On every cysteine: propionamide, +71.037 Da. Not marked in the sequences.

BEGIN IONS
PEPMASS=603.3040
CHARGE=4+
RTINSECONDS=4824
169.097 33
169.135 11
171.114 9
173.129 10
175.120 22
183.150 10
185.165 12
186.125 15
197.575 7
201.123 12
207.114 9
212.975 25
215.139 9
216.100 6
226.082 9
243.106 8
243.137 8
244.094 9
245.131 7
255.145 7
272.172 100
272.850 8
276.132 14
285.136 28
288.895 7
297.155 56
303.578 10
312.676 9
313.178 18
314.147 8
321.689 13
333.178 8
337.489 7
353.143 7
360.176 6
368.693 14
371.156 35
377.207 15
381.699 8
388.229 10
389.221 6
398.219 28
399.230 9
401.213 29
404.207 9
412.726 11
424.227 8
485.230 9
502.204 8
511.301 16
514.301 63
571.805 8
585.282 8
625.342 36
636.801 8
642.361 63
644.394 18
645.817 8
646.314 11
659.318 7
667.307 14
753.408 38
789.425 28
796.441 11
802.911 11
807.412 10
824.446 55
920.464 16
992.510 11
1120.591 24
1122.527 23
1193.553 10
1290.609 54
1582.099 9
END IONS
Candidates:
  FHILNQAPAQPASDMFQLEPR, probability 99%
Formula: C108H164N30O31S
Precursor error: -1.3 ppm
Explained intensity: 71%
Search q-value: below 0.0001
From protein: Cadherin-16 (CDH16, Q5E9G7)
Location: 165-185
Observed mass: 2409.187 Da
Interpreted peaks: [(175.120, "y1"), (272.172, "y2"), (401.213, "y3"), (514.301, "y4"), (642.361, "y5"), (789.425, "y6"), (920.464, "y7"), (1122.527, "y9"), (1193.553, "y10"), (1290.609, "y11"), (645.817, "y11++"), (285.136, "b2"), (398.219, "b3"), (511.301, "b4"), (625.342, "b5"), (313.178, "b5++"), (753.408, "b6"), (377.207, "b6++"), (824.446, "b7"), (412.726, "b7++"), (1120.591, "b10"), (255.145, "y2-NH3"), (312.676, "y5-H2O++"), (636.801, "y11-H2O++"), (368.693, "b6-NH3++"), (807.412, "b7-NH3"), (404.207, "b7-NH3++"), (169.097, "internal AP"), (215.139, "internal LE-CO"), (243.137, "internal LE"), (276.132, "internal FQ"), (297.155, "internal QAP"), (314.147, "internal NQA"), (371.156, "internal PASD"), (389.221, "internal FQL"), (646.314, "y11++ 13C")]

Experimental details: Species: Bos taurus. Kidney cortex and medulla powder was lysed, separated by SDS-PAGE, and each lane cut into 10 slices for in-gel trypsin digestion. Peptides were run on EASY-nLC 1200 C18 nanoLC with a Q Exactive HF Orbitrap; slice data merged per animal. Sample details: strain: German Holstein; material: kidney cortex and medulla; medium: total mixed ration, 15% crude protein. Proteins were digested with trypsin. Data acquired on Q Exactive HF.